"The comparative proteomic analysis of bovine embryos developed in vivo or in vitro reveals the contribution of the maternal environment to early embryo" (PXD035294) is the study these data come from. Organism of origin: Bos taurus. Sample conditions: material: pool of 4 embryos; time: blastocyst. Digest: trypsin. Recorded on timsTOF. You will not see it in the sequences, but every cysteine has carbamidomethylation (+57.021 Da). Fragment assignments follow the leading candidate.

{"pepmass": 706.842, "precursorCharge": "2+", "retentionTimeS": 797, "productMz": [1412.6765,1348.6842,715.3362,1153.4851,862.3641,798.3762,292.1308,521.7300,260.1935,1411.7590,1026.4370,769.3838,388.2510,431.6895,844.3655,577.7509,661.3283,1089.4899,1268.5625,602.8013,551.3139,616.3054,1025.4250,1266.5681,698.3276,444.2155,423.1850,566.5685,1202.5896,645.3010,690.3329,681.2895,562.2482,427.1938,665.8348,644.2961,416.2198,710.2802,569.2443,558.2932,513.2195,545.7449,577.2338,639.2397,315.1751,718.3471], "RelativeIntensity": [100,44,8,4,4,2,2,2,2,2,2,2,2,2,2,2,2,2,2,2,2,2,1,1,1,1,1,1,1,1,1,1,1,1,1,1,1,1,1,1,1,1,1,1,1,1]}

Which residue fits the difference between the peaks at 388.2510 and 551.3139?
A residue mass of 163.0633, that of tyrosine (Y), matches the observed gap of 163.0629.

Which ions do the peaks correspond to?
260.19	y2
388.25	y3
551.31	y4
769.38	y6
315.18	b3
444.22	b4
644.30	b6
715.34	b7
862.36	b8
431.69	b8++
1025.43	b9
513.22	b9++
1153.49	b10
1266.57	b11
427.19	b4-NH3
844.37	b8-H2O
1089.49	b10-CH4SO
416.22	a4
698.33	prec-NH3++
1412.68	prec

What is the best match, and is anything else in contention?
1) SRAEAEAM(ox)YQIK | 0.95
2) SRAEAESMYQIK | 0.05

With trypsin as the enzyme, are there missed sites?
Number missed: 1, directly after R2.

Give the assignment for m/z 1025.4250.
The signal at m/z 1025.4250 corresponds to b9, namely the first 9 residues (SRAEAEAMY), charge 1+.

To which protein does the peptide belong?
Keratin, type II cytoskeletal 8 (KRT8, P05786), residues 281 to 292 (other genes whose proteins hold it: 1).

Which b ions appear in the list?
b3, b4, b6, b7, b8, b9, b10 and b11.